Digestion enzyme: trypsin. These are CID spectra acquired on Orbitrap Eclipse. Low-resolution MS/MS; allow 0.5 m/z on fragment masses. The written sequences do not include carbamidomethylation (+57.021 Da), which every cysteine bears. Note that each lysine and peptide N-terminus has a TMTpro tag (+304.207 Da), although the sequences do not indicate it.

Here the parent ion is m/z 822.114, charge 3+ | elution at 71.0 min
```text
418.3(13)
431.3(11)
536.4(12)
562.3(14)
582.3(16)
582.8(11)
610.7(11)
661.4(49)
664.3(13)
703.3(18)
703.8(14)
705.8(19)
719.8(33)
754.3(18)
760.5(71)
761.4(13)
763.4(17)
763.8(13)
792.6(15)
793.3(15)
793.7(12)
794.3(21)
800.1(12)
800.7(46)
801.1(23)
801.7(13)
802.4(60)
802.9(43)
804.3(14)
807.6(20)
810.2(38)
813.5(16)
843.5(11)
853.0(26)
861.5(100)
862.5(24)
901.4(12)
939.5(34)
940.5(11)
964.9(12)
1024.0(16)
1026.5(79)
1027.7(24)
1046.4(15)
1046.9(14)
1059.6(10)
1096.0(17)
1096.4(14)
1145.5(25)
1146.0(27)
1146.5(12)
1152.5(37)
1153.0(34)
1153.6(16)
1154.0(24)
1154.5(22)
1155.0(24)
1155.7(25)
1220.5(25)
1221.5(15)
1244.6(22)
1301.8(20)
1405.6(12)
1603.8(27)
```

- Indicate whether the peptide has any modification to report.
  No.

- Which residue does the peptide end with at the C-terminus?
  Arginine, i.e. R.

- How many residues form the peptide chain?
  The peptide has 21 residues.

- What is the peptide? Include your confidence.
  * LSGVVTPTGGAGHSFQQYVVR - confident, 99%

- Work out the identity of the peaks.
  536.4 (y4); 664.3 (y5); 939.5 (y7); 1026.5 (y8); 582.3 (y9++); 1220.5 (y10); 610.7 (y10++); 1405.6 (y13); 703.3 (y13++); 1603.8 (y15); 802.4 (y15++); 853.0 (y16++); 1024.0 (y20++); 418.3 (b1); 562.3 (b3); 661.4 (b4); 760.5 (b5); 861.5 (b6); 1059.6 (b8); 1244.6 (b11); 1301.8 (b12); 719.8 (b13++); 763.4 (b14++); 964.9 (b17++); 1046.4 (b18++); 1096.0 (b19++); 843.5 (b6-H2O); 1155.7 (b10-H2O); 431.3 (y11+++ or b6++); 754.3 (y14++ or b14-H2O++); 1145.5 (b20++ or y9-H2O); 761.4 (b5 13C); 862.5 (b6 13C); 1027.7 (y8 13C); 1221.5 (y10 13C)